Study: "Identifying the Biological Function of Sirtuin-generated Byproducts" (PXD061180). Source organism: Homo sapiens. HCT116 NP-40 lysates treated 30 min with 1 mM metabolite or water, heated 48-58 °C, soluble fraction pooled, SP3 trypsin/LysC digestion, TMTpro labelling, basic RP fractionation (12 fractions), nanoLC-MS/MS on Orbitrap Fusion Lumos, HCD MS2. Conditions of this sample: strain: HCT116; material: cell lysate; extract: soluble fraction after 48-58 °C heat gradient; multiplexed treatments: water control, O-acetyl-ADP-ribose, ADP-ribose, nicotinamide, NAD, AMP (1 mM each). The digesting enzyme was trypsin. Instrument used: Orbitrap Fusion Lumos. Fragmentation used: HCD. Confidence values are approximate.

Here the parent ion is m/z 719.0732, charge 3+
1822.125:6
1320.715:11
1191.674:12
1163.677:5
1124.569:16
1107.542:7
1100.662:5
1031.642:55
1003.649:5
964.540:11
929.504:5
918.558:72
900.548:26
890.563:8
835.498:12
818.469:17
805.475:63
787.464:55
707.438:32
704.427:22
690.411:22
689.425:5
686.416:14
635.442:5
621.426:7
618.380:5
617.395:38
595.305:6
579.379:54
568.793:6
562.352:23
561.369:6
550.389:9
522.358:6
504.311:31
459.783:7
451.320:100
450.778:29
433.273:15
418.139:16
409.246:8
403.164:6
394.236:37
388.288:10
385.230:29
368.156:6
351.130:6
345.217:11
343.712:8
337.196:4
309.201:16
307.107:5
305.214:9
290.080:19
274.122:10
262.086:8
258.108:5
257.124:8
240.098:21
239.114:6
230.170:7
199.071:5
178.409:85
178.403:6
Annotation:
240.098 internal-EQ-H2O
257.124 internal-QQ
258.108 internal-EQ
262.086 internal-C(+57.02)E-CO
274.122 internal-LC(+57.02)
290.080 internal-C(+57.02)E
305.214 whole tag
403.164 internal-LC(+57.02)E
418.139 internal-C(+57.02)EQ
433.273 b1
451.320 y1
504.311 b2
561.369 y2-H2O
562.352 y2-NH3
579.379 y2
617.395 b3
686.416 b4-H2O
689.425 y3-H2O
690.411 y3-NH3
704.427 b4
707.438 y3
787.464 b5-H2O
805.475 b5
818.469 y4-NH3
835.498 y4
890.563 a6
900.548 b6-H2O
918.558 b6
964.540 y5
1003.649 a7
1031.642 b7
1107.542 y6-NH3
1124.569 y6
1163.677 a8
1191.674 b8
1320.715 b9
Leading candidate: (+304.21)-QALSTLLC(+57.02)EQQQK(+304.21) (almost certain)
Mods: a TMTpro tag on the N-terminus, carbamidomethylation on C8 and a TMTpro tag on K13
Molecular formula: C80[13C]14H161N21[15N]4O29S
Precursor mass error: +0.6 ppm
Matched intensity: 71%
Protein: Solute carrier family 38 member 10 (SLC38A10, Q9HBR0)
Organism: Homo sapiens
Stretches of unproven order: none